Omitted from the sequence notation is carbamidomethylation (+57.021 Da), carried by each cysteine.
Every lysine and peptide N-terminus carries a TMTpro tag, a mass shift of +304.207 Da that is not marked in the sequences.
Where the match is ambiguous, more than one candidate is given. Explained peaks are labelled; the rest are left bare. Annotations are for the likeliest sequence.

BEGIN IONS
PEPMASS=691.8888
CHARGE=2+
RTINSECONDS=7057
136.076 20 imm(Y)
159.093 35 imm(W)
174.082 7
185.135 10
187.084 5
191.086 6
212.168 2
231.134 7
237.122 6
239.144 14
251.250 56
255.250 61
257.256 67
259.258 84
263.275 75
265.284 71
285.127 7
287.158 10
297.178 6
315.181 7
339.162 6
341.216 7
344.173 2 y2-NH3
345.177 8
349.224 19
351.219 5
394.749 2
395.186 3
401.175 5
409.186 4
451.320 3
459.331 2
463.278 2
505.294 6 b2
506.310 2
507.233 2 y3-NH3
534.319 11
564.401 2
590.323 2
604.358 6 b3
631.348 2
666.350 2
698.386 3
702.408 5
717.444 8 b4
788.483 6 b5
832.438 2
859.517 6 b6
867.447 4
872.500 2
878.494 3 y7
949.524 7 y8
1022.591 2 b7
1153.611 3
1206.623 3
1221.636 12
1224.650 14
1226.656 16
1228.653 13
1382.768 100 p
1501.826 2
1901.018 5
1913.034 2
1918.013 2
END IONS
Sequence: EAVLAAYWR
Confidence: 90%
Molecular formula: C59[13C]7H100N14[15N]2O16 | Bonds covered: 7 of 8 | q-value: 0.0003

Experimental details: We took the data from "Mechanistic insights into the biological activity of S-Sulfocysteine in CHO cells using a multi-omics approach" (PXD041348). The biological material was derived from Cricetulus griseus. Recorded for this sample: run type: fraction series; strain: CHO-K1 GS; material: cells; extract: tryptic peptides, high pH reversed-phase fraction; fraction: fraction 3. The protease here was trypsin. Note that the instrument was timsTOF Pro.